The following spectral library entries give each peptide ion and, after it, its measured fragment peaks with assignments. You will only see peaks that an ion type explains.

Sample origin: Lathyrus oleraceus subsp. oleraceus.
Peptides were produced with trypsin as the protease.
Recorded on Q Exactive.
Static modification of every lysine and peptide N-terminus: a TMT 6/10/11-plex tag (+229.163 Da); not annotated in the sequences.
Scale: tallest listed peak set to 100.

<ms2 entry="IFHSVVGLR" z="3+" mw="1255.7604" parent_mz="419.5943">
<Mz>110.072 112.087 120.081 143.118 157.097 158.092 159.113 171.113 171.149 175.119 187.108 199.144 225.098 230.170 256.165 257.139 270.181 271.176 285.135 288.203 315.259 328.198 343.197 343.254 345.224 398.240 427.266 444.293 462.327 490.322 543.361 599.385 612.382 627.381 630.394 686.418 696.402 714.413 749.439</Mz>
<rel_int>100 3 14 9 1 14 11 4 3 28 7 1 2 41 3 2 1 6 3 2 28 13 3 62 13 1 7 29 17 82 12 18 2 23 19 6 18 14 2</rel_int>
<annotation>"imm. H" "imm. R-NH3" "imm. F" "int. GL-CO" "int. VG" "y1-NH3" "int. SV-CO" "int. GL" "int. VV-CO" "y1" "int. SV" "int. VV" "int. HS" "intact tag" "int. VVG" "int. FH-CO" "int. VGL" "y2-NH3" "int. FH" "y2" "a1" "y3-NH3" "int. SVVG" "b1" "y3" "b5-H2O++" "y4-NH3" "y4" "a2" "b2" "y5" "a3" "y6-H2O" "b3" "y6" "a4" "b4-H2O" "b4" "y7-H2O"</annotation>
</ms2>
ID confidence: 99%

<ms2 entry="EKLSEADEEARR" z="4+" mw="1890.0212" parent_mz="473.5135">
<Mz>112.087 158.092 175.119 230.170 331.218 359.213 385.230 402.257 514.273 531.298 642.332 643.315 660.342 688.476 716.470 801.559 829.379 829.553 846.403 888.593 898.577 916.587 1017.635 1045.452 1045.629 1088.671 1116.673 1231.693 1360.734 1532.824 1891.024</Mz>
<rel_int>13 10 64 100 10 14 23 56 13 25 14 10 65 13 24 17 7 19 17 14 21 23 37 7 45 7 11 66 9 7 40</rel_int>
<annotation>"imm. R-NH3" "y1-NH3" "y1" "intact tag" "y2" "b1" "y3-NH3" "y3" "y4-NH3" "y4" "y5-H2O" "y5-NH3" "y5" "a2" "b2" "a3" "y7-NH3" "b3" "y7" "a4" "b4-H2O" "b4" "a5" "y9-NH3" "b5" "a6" "b6" "b7" "b8" "y11" "prec"</annotation>
</ms2>
ID confidence: 99%

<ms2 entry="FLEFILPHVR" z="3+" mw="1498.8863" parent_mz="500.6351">
<Mz>110.072 112.087 120.081 158.092 175.119 207.124 209.140 230.170 235.119 237.134 257.161 274.187 334.188 348.203 349.243 377.238 394.220 411.246 462.328 490.322 491.273 508.299 591.370 619.365 621.381 734.464 738.439 766.433 851.526 879.519</Mz>
<rel_int>8 1 31 3 23 4 7 18 36 7 3 9 5 1 10 31 10 19 6 27 8 64 18 100 14 4 21 40 4 4</rel_int>
<annotation>"imm. H" "imm. R-NH3" "imm. F" "y1-NH3" "y1" "int. PH-CO" "int. HV-CO" "intact tag" "int. PH" "int. HV" "y2-NH3" "y2" "int. PHV" "int. LPH" "a1" "b1" "y3-NH3" "y3" "a2" "b2" "y4-NH3" "y4" "a3" "b3" "y5" "y6" "a4" "b4" "a5" "b5"</annotation>
</ms2>
ID confidence: 99%

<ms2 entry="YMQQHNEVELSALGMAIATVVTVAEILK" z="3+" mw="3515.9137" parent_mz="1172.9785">
<Mz>110.071 136.076 183.112 201.123 230.170 242.150 244.093 371.228 376.275 393.233 401.203 459.228 480.222 489.360 507.245 524.274 602.444 621.796 652.332 731.486 742.863 780.391 802.524 901.592 917.451 1002.634 1031.489 1101.712 1160.536 1259.604 1371.628 1388.656 1501.731 1570.752 1588.762 1641.793 1659.797 1829.905</Mz>
<rel_int>7 8 3 7 40 8 5 3 53 7 4 5 4 16 4 7 11 4 8 8 4 21 14 4 8 7 29 5 100 45 10 90 35 87 15 34 17 27</rel_int>
<annotation>"imm. H" "imm. Y" "int. LS-H2O" "int. LS" "intact tag" "int. ALG" "int. NE" "int. ATVV" "y1" "b1" "int. ELSA" "b5++" "int. HNEV" "y2" "b6-H2O++" "b2" "y3" "b8-NH3++" "b3" "y4" "b10-NH3++" "b4" "y5" "y6" "b5" "y7" "b6" "y8" "b7" "b8" "b9-NH3" "b9" "b10" "b11-H2O" "b11" "b12-H2O" "b12" "b14"</annotation>
</ms2>
ID confidence: 99%